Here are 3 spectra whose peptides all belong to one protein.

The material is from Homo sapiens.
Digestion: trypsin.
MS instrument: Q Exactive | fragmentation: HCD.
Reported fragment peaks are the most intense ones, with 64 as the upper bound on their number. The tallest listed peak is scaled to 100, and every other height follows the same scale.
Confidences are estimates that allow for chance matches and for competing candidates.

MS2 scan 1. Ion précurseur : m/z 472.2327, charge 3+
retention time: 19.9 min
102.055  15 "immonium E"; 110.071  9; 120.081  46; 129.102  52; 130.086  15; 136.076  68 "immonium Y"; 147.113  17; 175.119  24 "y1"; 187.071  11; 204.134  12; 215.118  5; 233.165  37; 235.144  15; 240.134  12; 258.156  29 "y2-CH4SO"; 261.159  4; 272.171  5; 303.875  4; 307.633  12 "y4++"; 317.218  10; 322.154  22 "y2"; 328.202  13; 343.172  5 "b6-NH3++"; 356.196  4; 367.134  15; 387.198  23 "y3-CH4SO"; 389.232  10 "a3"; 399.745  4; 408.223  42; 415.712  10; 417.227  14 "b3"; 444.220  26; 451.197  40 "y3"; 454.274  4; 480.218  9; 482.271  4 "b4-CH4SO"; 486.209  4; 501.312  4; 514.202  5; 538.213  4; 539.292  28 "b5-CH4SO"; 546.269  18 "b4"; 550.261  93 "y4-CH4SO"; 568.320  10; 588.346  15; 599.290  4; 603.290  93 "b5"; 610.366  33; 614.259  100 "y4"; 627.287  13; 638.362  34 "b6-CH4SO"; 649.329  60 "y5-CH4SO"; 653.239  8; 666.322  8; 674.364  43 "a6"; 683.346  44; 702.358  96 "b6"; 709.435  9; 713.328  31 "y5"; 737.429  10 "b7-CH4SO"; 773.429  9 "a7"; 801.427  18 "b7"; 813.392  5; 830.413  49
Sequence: RM[Oxidation]IEGVVYEM[Oxidation]R
Estimated confidence: confident

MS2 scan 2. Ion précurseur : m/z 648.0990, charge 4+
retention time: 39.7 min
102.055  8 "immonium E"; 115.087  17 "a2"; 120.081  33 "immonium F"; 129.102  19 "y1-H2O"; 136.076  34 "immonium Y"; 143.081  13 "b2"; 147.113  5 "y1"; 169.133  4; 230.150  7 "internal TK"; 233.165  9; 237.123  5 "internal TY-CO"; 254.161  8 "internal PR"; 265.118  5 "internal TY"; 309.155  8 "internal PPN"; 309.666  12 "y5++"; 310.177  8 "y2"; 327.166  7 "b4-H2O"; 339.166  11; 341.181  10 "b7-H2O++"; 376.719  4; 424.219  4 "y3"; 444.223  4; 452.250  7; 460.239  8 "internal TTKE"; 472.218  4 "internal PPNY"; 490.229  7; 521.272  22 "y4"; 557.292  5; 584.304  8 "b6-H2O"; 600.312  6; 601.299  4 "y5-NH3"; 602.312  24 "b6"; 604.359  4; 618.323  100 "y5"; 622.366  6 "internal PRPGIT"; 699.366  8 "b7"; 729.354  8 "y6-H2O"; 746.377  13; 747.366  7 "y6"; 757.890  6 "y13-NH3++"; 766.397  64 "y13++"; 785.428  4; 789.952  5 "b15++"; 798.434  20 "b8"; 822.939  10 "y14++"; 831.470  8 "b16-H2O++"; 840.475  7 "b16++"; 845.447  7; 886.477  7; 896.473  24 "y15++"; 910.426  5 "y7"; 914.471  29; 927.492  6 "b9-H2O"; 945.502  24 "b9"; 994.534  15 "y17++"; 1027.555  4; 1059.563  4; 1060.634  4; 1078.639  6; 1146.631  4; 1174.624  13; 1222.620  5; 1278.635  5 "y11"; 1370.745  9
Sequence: AATTKEPVFIPRPGITYEPPNYK
Estimated confidence: confident

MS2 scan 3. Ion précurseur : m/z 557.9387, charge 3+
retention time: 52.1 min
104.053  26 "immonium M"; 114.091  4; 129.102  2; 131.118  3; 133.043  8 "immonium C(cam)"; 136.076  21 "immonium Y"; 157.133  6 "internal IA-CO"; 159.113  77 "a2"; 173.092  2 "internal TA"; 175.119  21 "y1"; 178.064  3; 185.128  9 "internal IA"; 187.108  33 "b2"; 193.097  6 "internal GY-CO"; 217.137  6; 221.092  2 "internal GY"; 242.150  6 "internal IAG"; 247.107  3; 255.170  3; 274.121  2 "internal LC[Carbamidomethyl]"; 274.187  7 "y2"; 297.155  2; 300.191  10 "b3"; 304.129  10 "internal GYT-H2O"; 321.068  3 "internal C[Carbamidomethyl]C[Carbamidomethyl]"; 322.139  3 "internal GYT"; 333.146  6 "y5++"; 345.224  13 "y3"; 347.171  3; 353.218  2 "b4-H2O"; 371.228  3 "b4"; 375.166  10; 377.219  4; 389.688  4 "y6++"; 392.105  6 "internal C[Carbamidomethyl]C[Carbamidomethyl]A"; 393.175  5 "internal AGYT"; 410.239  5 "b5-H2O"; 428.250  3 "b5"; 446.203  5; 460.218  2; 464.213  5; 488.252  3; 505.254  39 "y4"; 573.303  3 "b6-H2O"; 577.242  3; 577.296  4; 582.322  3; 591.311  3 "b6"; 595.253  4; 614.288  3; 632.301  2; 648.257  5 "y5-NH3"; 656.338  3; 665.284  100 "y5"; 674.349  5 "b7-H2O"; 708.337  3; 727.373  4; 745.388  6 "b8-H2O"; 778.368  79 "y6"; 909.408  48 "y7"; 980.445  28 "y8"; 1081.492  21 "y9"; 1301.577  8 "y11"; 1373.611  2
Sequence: SVIAGYTAMLC[Carbamidomethyl]C[Carbamidomethyl]AVR
Estimated confidence: confident

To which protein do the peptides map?
Myosin-binding protein C, cardiac-type (MYBPC3, Q14896).

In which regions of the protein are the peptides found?
RMIEGVVYEMR (835-845), AATTKEPVFIPRPGITYEPPNYK (1151-1173), SVIAGYTAMLCCAVR (1191-1205).

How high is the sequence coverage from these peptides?
covered=49; length=1274 residues; coverage=4%